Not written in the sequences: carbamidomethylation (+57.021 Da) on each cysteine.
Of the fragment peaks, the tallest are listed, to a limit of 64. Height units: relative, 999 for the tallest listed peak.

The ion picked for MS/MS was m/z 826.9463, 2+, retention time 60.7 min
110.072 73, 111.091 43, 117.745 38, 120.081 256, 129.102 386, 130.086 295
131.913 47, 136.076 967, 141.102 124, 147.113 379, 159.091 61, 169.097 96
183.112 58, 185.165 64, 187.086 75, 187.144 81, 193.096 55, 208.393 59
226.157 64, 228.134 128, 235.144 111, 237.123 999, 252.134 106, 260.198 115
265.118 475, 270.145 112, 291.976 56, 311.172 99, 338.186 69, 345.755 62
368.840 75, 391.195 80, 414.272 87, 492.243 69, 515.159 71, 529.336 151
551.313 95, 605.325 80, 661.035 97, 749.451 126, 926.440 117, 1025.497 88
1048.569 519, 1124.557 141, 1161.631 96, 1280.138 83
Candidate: TYLNLPSDVVPATLK with a sodium ion in place of a proton (+21.982 Da); the site is not settled 0.90
Peak identities:
a2 237.123
immonium Y 136.076
y10 1048.569
b2 265.118
y1-18 129.102
y1 147.113
y1-17 130.086
y5 529.336
b10 1124.557
internal-LN 228.134
internal-PA-28 141.102
b8 926.440
y2 260.198
internal-PAT 270.145
internal-PAT-18 252.134
internal-PA 169.097
y11 1161.631
b9 1025.497
y4-18 414.272
b5 605.325
internal-YLN 391.195
b4 492.243

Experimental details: The sample analysed here came from Arabidopsis thaliana. Recorded for this sample: material: seedlings, 3 days old; strain: Col-0; genotype: pACTIN2::FLAG-eL18y transgenic; extract: anti-FLAG immunoprecipitate; method: in-gel digest, nanoLC-MS/MS Q Exactive. The peptides result from digestion with trypsin. Frag. method: HCD.